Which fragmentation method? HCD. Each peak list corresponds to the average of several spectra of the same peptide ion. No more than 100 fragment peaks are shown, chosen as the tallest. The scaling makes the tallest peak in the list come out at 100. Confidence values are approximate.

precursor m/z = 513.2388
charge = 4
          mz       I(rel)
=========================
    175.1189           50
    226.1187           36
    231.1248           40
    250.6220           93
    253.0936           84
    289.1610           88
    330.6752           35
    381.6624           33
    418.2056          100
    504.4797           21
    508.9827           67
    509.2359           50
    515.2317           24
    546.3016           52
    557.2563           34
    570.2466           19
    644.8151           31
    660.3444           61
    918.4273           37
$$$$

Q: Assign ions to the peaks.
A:
* 175.1189 = y1
* 250.6220 = b4-H2O++
* 253.0936 = b2
* 289.1610 = y2
* 330.6752 = y5++
* 381.6624 = b6++
* 418.2056 = y3
* 508.9827 = p-NH3++++
* 509.2359 = p-NH3++++ iso1
* 515.2317 = y8-NH3++
* 546.3016 = y4
* 557.2563 = y13+++
* 644.8151 = y10++
* 660.3444 = y5
* 918.4273 = y7

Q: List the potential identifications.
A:
* HDKHEDNKQEENKENR - very high, 99%

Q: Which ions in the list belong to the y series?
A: y1, y2, y3, y4, y5, y7, y10 and y13.